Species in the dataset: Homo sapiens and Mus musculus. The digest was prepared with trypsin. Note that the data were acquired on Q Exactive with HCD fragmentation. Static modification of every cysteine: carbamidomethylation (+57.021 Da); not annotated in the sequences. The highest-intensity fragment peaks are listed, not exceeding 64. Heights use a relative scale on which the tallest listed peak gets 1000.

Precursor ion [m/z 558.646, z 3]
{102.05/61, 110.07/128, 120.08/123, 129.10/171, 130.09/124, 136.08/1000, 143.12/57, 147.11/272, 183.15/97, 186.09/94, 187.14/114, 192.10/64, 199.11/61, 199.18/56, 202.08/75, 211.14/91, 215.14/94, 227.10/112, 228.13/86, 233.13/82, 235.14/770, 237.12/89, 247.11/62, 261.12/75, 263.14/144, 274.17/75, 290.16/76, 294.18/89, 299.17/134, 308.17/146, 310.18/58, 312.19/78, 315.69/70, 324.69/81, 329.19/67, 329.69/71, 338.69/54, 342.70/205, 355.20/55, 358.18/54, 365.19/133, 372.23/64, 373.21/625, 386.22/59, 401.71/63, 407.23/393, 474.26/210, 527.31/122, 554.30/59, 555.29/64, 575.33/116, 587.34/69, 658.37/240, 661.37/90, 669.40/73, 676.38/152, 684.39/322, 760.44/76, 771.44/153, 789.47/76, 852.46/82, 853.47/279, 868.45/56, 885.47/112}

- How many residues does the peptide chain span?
  The peptide has 16 residues.

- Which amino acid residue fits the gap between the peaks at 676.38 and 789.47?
  The observed gap, 113.09, agrees with the residue mass of leucine or isoleucine (L/I), 113.08.

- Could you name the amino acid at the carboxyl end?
  Residue: lysine (K).

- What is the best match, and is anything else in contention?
  GLHGPLTLNSPLTPEK 0.99

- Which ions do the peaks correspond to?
  102.05 [E immonium]; 110.07 [H immonium]; 129.10 [y1-18]; 130.09 [y1-17]; 143.12 [a2]; 147.11 [y1]; 290.16 [b3-18]; 294.18 [internal PLT-18]; 308.17 [b3]; 312.19 [internal PLT]; 329.69 [b7-18^2]; 338.69 [b7^2]; 342.70 [y6^2]; 355.20 [y3-18]; 365.19 [b4]; 373.21 [y3]; 474.26 [y4]; 575.33 [b6]; 587.34 [y5]; 658.37 [b7-18]; 676.38 [b7]; 684.39 [y6]; 789.47 [b8]; 885.47 [y8]